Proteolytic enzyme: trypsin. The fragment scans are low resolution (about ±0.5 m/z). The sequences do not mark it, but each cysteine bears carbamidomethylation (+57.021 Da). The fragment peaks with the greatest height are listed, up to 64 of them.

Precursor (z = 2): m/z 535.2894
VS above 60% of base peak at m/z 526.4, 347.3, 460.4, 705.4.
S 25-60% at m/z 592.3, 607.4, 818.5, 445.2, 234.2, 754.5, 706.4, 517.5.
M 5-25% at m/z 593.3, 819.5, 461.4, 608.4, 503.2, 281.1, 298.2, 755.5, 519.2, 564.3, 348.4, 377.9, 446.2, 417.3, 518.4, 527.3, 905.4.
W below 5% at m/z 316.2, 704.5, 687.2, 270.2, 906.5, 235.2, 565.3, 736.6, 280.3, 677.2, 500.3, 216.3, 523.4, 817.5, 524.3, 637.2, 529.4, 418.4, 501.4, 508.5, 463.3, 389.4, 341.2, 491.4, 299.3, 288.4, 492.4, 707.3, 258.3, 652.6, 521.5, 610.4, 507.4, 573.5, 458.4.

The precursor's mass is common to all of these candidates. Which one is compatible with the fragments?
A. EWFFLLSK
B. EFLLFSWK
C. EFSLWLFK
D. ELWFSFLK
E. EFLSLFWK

A

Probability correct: 0.99
What each peak is: {"y2 +SK": 234.2, "y3 +L": 347.3, "y4 +L": 460.4, "y5 +F": 607.4, "y6 +F": 754.5, "y6²⁺": 377.9, "b2 +EW": 316.2, "b3 +F": 463.3, "y2-H2O": 216.3, "y6-H2O": 736.6, "b2-H2O": 298.2, "b3-H2O": 445.2, "b4-H2O": 592.3, "b5-H2O": 705.4, "b6-H2O": 818.5, "precursor-H2O²⁺": 526.4, "b3-H2O iso1": 446.2, "y4 iso1": 461.4, "b4-H2O iso1": 593.3, "y5 iso1": 608.4, "b5-H2O iso1": 706.4, "y6 iso1": 755.5, "b6-H2O iso1": 819.5}